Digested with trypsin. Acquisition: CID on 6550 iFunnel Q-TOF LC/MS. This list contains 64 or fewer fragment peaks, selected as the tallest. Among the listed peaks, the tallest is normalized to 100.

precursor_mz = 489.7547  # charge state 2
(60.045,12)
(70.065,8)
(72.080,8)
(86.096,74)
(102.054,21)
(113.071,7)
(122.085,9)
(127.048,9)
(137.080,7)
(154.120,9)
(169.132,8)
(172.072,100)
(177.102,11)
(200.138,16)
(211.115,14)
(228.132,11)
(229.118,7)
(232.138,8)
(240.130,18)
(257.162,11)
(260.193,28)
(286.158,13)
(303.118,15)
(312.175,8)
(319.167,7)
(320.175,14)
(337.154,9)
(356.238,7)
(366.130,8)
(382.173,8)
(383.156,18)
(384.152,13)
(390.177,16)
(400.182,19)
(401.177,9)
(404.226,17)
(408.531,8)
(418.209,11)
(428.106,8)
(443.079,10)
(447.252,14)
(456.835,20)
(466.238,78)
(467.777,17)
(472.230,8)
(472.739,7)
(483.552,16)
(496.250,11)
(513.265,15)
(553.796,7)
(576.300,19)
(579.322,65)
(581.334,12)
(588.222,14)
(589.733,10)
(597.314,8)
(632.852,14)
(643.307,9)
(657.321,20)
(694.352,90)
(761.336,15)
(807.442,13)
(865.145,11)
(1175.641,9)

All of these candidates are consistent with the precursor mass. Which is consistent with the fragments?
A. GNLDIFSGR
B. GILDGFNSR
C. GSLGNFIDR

A, that is, GNLDIFSGR. Ion matches (b and y): 10 for A, 0 for B and 0 for C.

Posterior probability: 0.99
Marked peaks:
232.138 → y2
319.167 → y3
466.238 → y4
579.322 → y5
694.352 → y6
807.442 → y7
404.226 → y7(2+)
172.072 → b2
400.182 → b4
513.265 → b5
382.173 → b4-H2O
383.156 → b4-NH3
496.250 → b5-NH3
643.307 → b6-NH3
257.162 → a3
200.138 → int NL-CO
228.132 → int NL
229.118 → int LD
60.045 → imm. S
86.096 → imm. L/I